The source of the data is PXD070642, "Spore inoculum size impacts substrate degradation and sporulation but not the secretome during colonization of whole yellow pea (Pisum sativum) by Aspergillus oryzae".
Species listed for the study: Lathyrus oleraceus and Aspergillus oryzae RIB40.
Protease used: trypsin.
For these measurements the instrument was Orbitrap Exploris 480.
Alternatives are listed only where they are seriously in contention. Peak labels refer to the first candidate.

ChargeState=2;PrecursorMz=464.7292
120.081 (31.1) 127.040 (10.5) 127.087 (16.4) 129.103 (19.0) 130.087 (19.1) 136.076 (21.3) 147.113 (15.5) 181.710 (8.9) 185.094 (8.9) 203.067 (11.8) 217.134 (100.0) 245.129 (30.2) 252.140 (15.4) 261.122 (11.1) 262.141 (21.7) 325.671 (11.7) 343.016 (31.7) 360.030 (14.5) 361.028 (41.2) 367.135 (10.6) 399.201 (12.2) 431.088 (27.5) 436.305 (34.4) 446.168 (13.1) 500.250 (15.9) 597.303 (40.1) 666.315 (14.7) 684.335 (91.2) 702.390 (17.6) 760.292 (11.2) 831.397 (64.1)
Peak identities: 120.081 = imm(F) | 129.103 = y(1)-H2O | 130.087 = y(1)-NH3 | 147.113 = y(1) | 185.094 = int(SP) | 217.134 = a(2) | 245.129 = b(2) | 262.141 = y(2) | 399.201 = y(3) | 500.250 = y(4) | 597.303 = y(5) | 666.315 = y(6)-H2O | 684.335 = y(6) | 831.397 = y(7)
Candidates:
1. PFSPTHDK 99%
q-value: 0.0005 | Cleavage: one end was not made by the enzyme